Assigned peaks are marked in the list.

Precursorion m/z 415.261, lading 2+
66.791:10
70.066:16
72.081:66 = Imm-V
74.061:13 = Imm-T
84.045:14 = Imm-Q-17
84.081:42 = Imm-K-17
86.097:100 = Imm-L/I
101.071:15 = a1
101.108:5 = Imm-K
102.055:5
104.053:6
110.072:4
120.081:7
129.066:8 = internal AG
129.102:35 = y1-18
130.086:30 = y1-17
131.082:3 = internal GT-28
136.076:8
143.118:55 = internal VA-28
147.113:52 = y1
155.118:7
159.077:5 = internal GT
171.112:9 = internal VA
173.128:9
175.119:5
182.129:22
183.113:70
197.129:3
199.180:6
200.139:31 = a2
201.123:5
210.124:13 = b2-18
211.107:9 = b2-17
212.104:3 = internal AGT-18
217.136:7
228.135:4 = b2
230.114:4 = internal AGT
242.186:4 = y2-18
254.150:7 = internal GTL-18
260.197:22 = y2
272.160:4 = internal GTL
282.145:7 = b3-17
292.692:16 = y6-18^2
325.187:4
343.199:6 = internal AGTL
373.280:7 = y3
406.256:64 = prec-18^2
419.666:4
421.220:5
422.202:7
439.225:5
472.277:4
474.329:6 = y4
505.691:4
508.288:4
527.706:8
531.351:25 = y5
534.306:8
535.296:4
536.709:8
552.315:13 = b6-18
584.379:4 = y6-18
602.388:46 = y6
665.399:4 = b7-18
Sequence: QVAGTLLK, probability 99%
Calculated mass: 828.5069 Da
Bond coverage: 6 of 7
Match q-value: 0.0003
Protein match: 40S ribosomal protein S7 (GL50803_0014329, A8BT38)
Precursor neutral mass: 828.507 Da
Residues the ladder does not order: Q1-V2

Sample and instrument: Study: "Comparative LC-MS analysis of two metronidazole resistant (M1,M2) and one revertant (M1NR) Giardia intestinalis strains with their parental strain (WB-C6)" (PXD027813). Taxon: Giardia lamblia ATCC 50803. Enzyme used for proteolysis: trypsin. The mass spectrometer used was Q Exactive Plus, with HCD as the fragmentation method.